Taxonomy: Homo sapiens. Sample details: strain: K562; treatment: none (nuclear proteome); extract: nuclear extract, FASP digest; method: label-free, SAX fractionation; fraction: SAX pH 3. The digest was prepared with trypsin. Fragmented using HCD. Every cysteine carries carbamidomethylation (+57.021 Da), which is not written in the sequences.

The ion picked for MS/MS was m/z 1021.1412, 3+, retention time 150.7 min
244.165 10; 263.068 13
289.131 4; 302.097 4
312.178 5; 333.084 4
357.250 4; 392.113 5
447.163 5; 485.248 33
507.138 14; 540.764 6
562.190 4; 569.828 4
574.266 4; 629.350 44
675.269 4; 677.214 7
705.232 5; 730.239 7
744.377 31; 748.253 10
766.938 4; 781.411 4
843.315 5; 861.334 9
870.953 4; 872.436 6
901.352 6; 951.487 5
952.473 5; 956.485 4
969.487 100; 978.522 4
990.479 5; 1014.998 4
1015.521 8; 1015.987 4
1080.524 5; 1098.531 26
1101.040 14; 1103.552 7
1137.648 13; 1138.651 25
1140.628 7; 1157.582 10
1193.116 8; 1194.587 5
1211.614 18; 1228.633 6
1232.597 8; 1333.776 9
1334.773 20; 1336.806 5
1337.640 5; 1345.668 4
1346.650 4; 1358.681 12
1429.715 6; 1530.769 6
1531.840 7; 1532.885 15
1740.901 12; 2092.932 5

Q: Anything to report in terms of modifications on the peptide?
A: Yes, deamidation on N23.

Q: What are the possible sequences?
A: GEDSGCAALGDCKPLTAFLEPQN[Deamidated]GFLHR
Reliability: 99%

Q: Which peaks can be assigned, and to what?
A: int(CK) = 289.131; b3 = 302.097; y2 = 312.178; int(GDC) = 333.084; y8 2+ = 485.248; y9-H2O 2+ = 540.764; y5 = 629.350; b7 = 677.214; b8-H2O = 730.239; y6 = 744.377; b8 = 748.253; b9 = 861.334; y15 2+ = 870.953; y7 = 872.436; y8 = 969.487; y9-H2O = 1080.524; y9 = 1098.531; y19 2+ = 1101.040; y20 2+ = 1157.582; y10-NH3 = 1194.587; y10 = 1211.614; y11 = 1358.681; y12 = 1429.715; y13 = 1530.769; y15 = 1740.901; b20 = 2092.932

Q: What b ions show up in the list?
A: b3, b7, b8, b9 and b20.

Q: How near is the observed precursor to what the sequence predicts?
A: The deviation from the calculated m/z of 1021.1429 is -1.7 ppm.

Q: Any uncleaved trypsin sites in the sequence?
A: Zero.

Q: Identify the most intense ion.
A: The peak at m/z 969.487 is y8: the last 8 residues (PQNGFLHR), charge 1+.